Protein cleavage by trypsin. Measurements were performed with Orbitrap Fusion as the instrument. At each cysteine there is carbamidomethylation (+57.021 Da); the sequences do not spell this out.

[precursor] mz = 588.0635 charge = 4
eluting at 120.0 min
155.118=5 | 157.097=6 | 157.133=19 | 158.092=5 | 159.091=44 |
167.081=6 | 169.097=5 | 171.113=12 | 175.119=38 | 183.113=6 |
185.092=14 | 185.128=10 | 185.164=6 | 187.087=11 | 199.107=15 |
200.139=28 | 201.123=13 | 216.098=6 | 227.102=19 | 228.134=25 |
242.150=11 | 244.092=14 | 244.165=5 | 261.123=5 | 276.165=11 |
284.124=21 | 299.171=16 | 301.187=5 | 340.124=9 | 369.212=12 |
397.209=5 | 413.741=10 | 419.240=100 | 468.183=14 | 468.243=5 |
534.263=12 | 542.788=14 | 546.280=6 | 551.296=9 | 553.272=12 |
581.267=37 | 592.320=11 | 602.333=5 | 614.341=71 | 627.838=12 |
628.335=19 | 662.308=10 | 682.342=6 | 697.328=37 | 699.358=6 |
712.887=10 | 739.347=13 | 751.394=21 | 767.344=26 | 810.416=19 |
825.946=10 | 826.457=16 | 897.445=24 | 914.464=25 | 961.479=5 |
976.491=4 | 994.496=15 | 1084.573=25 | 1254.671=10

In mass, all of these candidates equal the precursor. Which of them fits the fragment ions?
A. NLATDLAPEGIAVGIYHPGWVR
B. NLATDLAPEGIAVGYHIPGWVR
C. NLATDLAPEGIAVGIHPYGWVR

NLATDLAPEGIAVGIYHPGWVR, listed as A.

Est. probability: 99%
Marked peaks: {"175.119": "y1 +R", "614.341": "y5", "751.394": "y6 +H", "914.464": "y7 +Y", "1084.573": "y9 +GI", "542.788": "y9^2+", "592.320": "y10^2+ +V", "1254.671": "y11 +A", "627.838": "y11^2+", "712.887": "y13^2+ +GI", "825.946": "y15^2+ +PE", "228.134": "b2 +NL", "299.171": "b3 +A", "628.335": "b6 +TDL", "699.358": "b7 +A", "158.092": "y1-NH3", "897.445": "y7-NH3", "682.342": "b7-NH3", "200.139": "a2", "157.097": "internal VG", "157.133": "internal LA-CO", "169.097": "internal AP", "171.113": "internal GI", "185.128": "internal LA", "199.107": "internal PE-CO", "227.102": "internal PE", "242.150": "internal GIA", "284.124": "internal PEG", "397.209": "internal DLAP", "468.243": "internal PEGIA", "159.091": "imm. W"}
Further peaks fit a co-eluting peptide: SDHAGLWPSLYDPFR, charge 3, m/z 587.62; its peaks: b3 340.124, y3 419.240, b5 468.183, y4 534.263, b6 581.267, y5 697.328, b7 767.344, y6 810.416, y8 994.496